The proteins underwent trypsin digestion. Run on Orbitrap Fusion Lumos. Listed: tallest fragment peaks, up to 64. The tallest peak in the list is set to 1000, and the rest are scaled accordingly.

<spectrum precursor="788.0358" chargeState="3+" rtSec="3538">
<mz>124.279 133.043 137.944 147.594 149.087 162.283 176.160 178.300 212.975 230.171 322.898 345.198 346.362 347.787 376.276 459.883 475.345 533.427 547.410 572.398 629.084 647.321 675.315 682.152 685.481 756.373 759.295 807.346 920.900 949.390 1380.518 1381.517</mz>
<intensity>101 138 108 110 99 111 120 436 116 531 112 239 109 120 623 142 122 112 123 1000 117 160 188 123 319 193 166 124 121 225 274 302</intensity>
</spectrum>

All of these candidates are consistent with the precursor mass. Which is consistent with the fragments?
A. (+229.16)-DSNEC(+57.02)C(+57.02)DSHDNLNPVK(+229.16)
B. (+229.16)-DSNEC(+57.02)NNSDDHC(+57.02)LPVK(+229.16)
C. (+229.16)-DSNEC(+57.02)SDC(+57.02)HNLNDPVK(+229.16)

The peptide is (+229.16)-DSNEC(+57.02)NNSDDHC(+57.02)LPVK(+229.16) (B).

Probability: 99%
Fragment matches:
  376.276 y1 +K(+229.16)
  475.345 y2 +V
  572.398 y3 +P
  685.481 y4 +L
  345.198 b1 +(+229.16)-D
  675.315 b4 +SNE
  949.390 b6 +C(+57.02)N
  1380.518 b10
  759.295 b11++ +H
  647.321 a4
  133.043 Imm-C(cam)
  230.171 cleaved tag
  1381.517 b10 isotope